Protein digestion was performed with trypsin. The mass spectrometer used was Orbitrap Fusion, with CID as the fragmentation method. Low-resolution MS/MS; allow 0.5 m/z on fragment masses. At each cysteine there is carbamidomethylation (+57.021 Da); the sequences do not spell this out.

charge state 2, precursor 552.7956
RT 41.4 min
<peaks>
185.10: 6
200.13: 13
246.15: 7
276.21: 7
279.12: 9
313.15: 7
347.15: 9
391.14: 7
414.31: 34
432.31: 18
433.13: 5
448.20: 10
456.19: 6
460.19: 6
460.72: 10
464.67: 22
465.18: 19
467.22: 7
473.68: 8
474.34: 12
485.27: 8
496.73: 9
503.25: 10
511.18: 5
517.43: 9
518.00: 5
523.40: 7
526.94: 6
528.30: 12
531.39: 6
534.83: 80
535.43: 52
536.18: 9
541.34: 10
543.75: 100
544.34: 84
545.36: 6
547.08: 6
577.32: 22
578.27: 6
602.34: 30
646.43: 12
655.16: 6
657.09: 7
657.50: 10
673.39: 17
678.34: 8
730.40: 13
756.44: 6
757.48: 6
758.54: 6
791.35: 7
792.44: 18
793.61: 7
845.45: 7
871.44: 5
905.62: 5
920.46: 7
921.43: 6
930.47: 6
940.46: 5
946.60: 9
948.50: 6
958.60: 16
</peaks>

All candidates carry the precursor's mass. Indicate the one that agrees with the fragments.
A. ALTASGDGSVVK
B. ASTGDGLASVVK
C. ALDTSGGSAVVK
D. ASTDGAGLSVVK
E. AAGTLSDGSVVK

D
The b and y ion matches total 8 for A, 10 for B, 9 for C, 12 for D and 8 for E.

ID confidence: near certain, 99%
Ions assigned:
543.75: precursor-H2O++
602.34: y6
432.31: y4 or b5
673.39: b8 or y7
958.60: b11
730.40: y8
528.30: y5-NH3
503.25: b6
946.60: y10
347.15: a4
517.43: y11++
485.27: b6-H2O
246.15: y2
845.45: y9
930.47: a11
940.46: b11-H2O